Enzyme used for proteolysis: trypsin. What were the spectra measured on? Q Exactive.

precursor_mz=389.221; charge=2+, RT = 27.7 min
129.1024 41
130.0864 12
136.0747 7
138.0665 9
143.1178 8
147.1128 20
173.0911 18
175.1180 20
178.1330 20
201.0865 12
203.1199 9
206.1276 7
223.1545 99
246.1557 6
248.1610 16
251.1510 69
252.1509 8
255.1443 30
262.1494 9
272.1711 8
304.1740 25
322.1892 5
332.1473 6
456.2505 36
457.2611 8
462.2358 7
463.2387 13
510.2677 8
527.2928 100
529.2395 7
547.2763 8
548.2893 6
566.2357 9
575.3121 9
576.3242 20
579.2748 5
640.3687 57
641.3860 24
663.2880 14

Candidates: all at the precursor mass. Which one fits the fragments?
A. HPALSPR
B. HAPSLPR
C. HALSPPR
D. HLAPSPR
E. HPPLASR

D, HLAPSPR. Matches among the b and y ions: 3 for A, 3 for B, 5 for C, 7 for D and 4 for E.

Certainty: 99%
Fragment annotation: y1 = 175.1180, a2 = 223.1545, b2 = 251.1510, y2-NH3 = 255.1443, y2 = 272.1711, b3-H2O = 304.1740, b3 = 322.1892, y4 = 456.2505, y5-NH3 = 510.2677, y5 = 527.2928, y6 = 640.3687